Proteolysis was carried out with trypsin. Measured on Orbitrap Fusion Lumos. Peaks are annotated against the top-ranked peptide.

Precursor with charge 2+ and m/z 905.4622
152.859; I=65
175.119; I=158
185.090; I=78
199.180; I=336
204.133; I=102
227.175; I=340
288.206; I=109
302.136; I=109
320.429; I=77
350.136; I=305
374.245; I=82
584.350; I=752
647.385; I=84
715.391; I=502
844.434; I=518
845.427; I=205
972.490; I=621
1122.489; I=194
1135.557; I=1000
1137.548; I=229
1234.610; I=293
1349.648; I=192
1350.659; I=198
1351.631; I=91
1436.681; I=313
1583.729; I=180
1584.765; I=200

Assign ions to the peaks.
1135.557 [y9] | 584.350 [y5] | 972.490 [y8] | 844.434 [y7] | 715.391 [y6] | 227.175 [b2] | 199.180 [a2] | 1436.681 [y12] | 350.136 [int. FSD] | 1350.659 [y11 isotope] | 1349.648 [y11] | 175.119 [y1] | 302.136 [int. SDV] | 288.206 [y2] | 374.245 [b3]

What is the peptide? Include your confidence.
#1 LLFSDVYQEMPAQLR - 99%

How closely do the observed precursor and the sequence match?
Expected m/z 905.4638; deviation -1.8 ppm.